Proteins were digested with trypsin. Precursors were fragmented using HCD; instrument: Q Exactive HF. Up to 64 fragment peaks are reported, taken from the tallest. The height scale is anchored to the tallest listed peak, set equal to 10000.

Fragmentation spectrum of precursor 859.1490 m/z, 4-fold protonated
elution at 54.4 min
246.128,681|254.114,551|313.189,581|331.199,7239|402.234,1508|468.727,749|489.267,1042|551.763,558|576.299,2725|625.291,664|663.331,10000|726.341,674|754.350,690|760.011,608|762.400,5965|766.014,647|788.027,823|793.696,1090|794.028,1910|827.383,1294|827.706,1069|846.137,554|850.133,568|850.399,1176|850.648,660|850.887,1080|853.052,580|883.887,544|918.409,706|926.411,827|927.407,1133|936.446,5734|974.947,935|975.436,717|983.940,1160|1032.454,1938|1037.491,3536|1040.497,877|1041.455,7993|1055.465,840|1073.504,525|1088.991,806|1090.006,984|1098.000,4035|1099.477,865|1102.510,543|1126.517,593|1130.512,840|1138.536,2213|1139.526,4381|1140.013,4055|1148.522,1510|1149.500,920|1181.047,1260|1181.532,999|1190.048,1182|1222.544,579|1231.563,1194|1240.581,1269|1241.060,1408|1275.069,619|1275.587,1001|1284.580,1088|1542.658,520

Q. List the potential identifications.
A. EVTSAHTAEETTGNNHSSLDLTTTC[+71.0371]VSSSAPSK
Confidence in the match: highly likely, 90%

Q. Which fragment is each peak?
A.
m/z 313.189: y3-H2O
m/z 331.199: y3
m/z 402.234: y4
m/z 468.727: y9^2+
m/z 489.267: y5
m/z 576.299: y6
m/z 625.291: b6
m/z 663.331: y7
m/z 726.341: b7
m/z 762.400: y8
m/z 766.014: b22^3+
m/z 793.696: y23^3+
m/z 794.028: y23^3+ isotope
m/z 883.887: b17^2+
m/z 918.409: b18-H2O^2+
m/z 926.411: b9
m/z 927.407: b18^2+
m/z 936.446: y9
m/z 974.947: b19-H2O^2+
m/z 975.436: b19-NH3^2+
m/z 983.940: b19^2+
m/z 1032.454: b20-H2O^2+
m/z 1037.491: y10
m/z 1041.455: b20^2+
m/z 1055.465: b10
m/z 1088.991: y21^2+
m/z 1098.000: b21^2+
m/z 1130.512: y22-H2O^2+
m/z 1138.536: y11
m/z 1139.526: y22^2+
m/z 1140.013: b22-NH3^2+
m/z 1148.522: b22^2+
m/z 1181.047: y23-H2O^2+
m/z 1181.532: y23-NH3^2+
m/z 1190.048: y23^2+
m/z 1222.544: y12-NH3
m/z 1240.581: b24-H2O^2+
m/z 1241.060: b24-NH3^2+
m/z 1542.658: b15